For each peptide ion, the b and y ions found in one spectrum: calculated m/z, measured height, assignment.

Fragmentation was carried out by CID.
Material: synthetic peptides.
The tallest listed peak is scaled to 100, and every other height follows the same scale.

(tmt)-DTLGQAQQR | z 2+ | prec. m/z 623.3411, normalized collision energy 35
175.119 (2) (y1)
251.640 (2) (y4++)
303.178 (5) (y2)
344.180 (3) (y6++)
345.197 (74) (b1)
431.236 (7) (y3)
446.245 (30) (b2)
451.246 (6) (y8++)
502.273 (19) (y4)
559.329 (59) (b3)
616.350 (18) (b4)
630.332 (7) (y5)
687.353 (51) (y6)
744.409 (64) (b5)
800.437 (34) (y7)
815.446 (53) (b6)
901.485 (100) (y8)
943.505 (51) (b7)
1071.563 (34) (b8)

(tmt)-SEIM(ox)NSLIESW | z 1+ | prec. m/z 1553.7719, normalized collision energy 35
446.245 (4) (b2)
559.329 (15) (b3)
706.364 (7) (b4)
820.407 (11) (b5)
907.439 (22) (b6)
995.450 (2) (y8)
1020.523 (52) (b7)
1108.534 (1) (y9)
1133.607 (84) (b8)
1262.650 (100) (b9)
1349.682 (68) (b10)

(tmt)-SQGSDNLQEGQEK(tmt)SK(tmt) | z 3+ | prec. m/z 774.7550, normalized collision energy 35
317.202 (3) (b1)
376.276 (10) (y1)
410.786 (15) (y3++)
445.261 (7) (b2)
463.308 (10) (y2)
475.308 (5) (y4++)
502.282 (2) (b3)
539.337 (3) (y5++)
567.848 (32) (y6++)
589.314 (7) (b4)
632.369 (10) (y7++)
696.398 (17) (y8++)
704.341 (40) (b5)
752.940 (100) (y9++)
809.962 (55) (y10++)
818.384 (8) (b6)
820.566 (8) (y3)
910.991 (2) (y12++)
930.479 (12) (b13++)
931.468 (12) (b7)
939.502 (15) (y13++)
949.608 (7) (y4)
973.995 (5) (b14++)
1003.531 (3) (y14++)
1059.527 (7) (b8)
1077.667 (3) (y5)
1134.688 (7) (y6)
1188.569 (10) (b9)
1245.591 (2) (b10)
1263.731 (3) (y7)
1373.649 (3) (b11)
1391.789 (5) (y8)
1502.692 (5) (b12)

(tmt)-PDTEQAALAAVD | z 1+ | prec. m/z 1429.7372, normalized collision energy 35
442.250 (9) (b2)
543.298 (3) (b3)
672.340 (12) (b4)
800.399 (23) (b5)
871.436 (38) (b6)
942.473 (67) (b7)
1055.557 (86) (b8)
1126.594 (98) (b9)
1197.631 (100) (b10)
1296.700 (80) (b11)

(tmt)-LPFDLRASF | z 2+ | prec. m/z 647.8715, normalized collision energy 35
253.118 (2) (y2)
343.254 (20) (b1)
428.222 (1) (y7++)
486.297 (6) (b6++)
521.816 (1) (b7++)
565.332 (6) (b8++)
587.375 (2) (b3)
593.341 (100) (y5)
702.402 (95) (b4)
815.486 (2) (b5)
952.489 (35) (y8)

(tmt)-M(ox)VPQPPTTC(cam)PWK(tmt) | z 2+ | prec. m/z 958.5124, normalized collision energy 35
376.276 (8) (y1)
377.206 (18) (b1)
476.274 (28) (b2)
562.355 (2) (y2)
573.327 (1) (b3)
608.323 (30) (y8++)
659.408 (29) (y3)
701.385 (31) (b4)
720.879 (9) (y10++)
819.438 (13) (y4)
920.486 (6) (y5)
996.539 (2) (b7)
1021.534 (4) (y6)
1097.586 (4) (b8)
1118.587 (9) (y7)
1215.639 (100) (y8)
1257.617 (9) (b9)
1343.698 (2) (y9)
1440.751 (94) (y10)
1539.819 (6) (y11)
1540.749 (7) (b11)

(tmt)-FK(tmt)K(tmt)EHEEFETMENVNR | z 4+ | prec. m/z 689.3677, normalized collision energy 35
377.239 (1) (b1)
407.604 (3) (b4+++)
453.290 (3) (b5+++)
496.727 (6) (y8++)
502.273 (4) (y4)
539.319 (16) (b7+++)
546.381 (3) (b3++)
555.239 (2) (y13+++)
588.341 (17) (b8+++)
610.902 (3) (b4++)
631.316 (22) (y5)
634.782 (2) (y10++)
665.038 (100) (b10+++)
674.325 (11) (y14+++)
679.432 (4) (b5++)
708.718 (2) (b11+++)
734.497 (1) (b2)
743.953 (2) (b6++)
751.732 (5) (b12+++)
762.356 (3) (y6)
789.747 (6) (b13+++)
808.474 (3) (b7++)
822.770 (2) (b14+++)
860.784 (5) (b15+++)
863.404 (5) (y7)
882.008 (1) (b8++)
946.530 (5) (b9++)
992.447 (3) (y8)
1139.515 (2) (y9)
1220.797 (4) (b4)

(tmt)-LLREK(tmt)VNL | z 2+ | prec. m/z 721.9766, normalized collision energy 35
343.254 (5) (b1)
456.338 (3) (b2)
494.311 (1) (y6++)
549.874 (14) (b5++)
599.408 (11) (b6++)
612.439 (5) (b3)
656.429 (100) (b7++)
702.471 (11) (y4)
741.482 (7) (b4)
831.514 (6) (y5)
987.615 (2) (y6)
1100.699 (4) (y7)
1197.808 (2) (b6)

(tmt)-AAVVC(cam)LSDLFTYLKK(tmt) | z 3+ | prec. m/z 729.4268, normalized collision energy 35
252.689 (2) (y2++)
301.207 (8) (b1)
309.231 (3) (y3++)
372.244 (15) (b2)
376.276 (47) (y1)
390.763 (15) (y4++)
441.287 (29) (y5++)
471.313 (58) (b3)
504.371 (70) (y2)
514.821 (33) (y6++)
570.381 (80) (b4)
571.363 (100) (y7++)
617.455 (66) (y3)
628.876 (10) (y8++)
672.392 (14) (y9++)
730.412 (1) (b5)
780.518 (55) (y4)
808.950 (5) (y11++)
843.496 (22) (b6)
858.484 (12) (y12++)
881.566 (71) (y5)
906.002 (4) (b14++)
908.018 (9) (y13++)
930.528 (13) (b7)
943.537 (15) (y14++)
1028.634 (41) (y6)
1045.555 (74) (b8)
1141.718 (5) (y7)
1158.639 (24) (b9)
1256.745 (4) (y8)
1305.707 (8) (b10)
1343.777 (5) (y9)
1406.755 (4) (b11)
1682.902 (1) (b13)

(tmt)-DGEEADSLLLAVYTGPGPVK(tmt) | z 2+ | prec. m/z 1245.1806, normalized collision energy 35
376.276 (20) (y1)
402.219 (1) (b2)
531.261 (8) (b3)
572.397 (17) (y3)
629.418 (9) (y4)
660.304 (13) (b4)
726.471 (47) (y5)
731.341 (11) (b5)
783.493 (61) (y6)
846.368 (81) (b6)
884.540 (44) (y7)
915.532 (6) (y16++)
933.400 (17) (b7)
1046.484 (43) (b8)
1047.604 (100) (y8)
1146.672 (45) (y9)
1159.568 (79) (b9)
1217.709 (57) (y10)
1272.652 (63) (b10)
1330.793 (31) (y11)
1343.689 (63) (b11)
1442.758 (62) (b12)
1443.877 (46) (y12)
1556.961 (4) (y13)
1605.821 (23) (b13)
1643.993 (29) (y14)
1706.869 (14) (b14)
1759.020 (4) (y15)
1763.890 (7) (b15)
1830.057 (5) (y16)
1917.964 (2) (b17)
1959.100 (2) (y17)

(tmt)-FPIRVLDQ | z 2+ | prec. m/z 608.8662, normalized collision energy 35
372.224 (3) (y6++)
377.239 (7) (b1)
478.318 (3) (b6++)
535.832 (100) (b7++)
587.375 (16) (b3)
840.494 (13) (y7)